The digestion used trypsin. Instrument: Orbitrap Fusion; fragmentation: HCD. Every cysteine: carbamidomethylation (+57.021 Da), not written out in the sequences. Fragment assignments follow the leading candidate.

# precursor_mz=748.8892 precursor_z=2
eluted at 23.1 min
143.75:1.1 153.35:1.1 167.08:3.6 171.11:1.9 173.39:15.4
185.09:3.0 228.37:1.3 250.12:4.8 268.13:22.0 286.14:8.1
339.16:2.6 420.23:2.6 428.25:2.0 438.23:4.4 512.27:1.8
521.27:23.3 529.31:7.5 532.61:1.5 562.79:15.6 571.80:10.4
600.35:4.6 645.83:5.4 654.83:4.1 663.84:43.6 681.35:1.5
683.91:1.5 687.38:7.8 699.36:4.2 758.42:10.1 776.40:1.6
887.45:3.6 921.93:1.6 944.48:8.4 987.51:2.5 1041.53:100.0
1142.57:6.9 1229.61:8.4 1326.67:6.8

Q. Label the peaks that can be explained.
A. y5 529.31; y6 +A 600.35; y7 +S 687.38; y8 +A 758.42; y10 +GQ[Deamidated] 944.48; y11 +P 1041.53; y11²⁺ 521.27; y12 +T 1142.57; y12²⁺ 571.80; y13 +S 1229.61; y14 +P 1326.67; y14²⁺ 663.84; y15²⁺ +A 699.36; b2 +VA 171.11; y12-H2O²⁺ 562.79; y14-H2O²⁺ 654.83; b5-H2O 438.23; internal PS-H2O 167.08; internal PS 185.09; internal PST-H2O 268.13; internal PST 286.14

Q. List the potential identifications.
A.
- VAPSTPGQ[Deamidated]ASAPIGSR [near certain]

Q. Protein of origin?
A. Uncharacterized protein (FEAC_24840, A0A0D8FRN5), residues 71 to 86.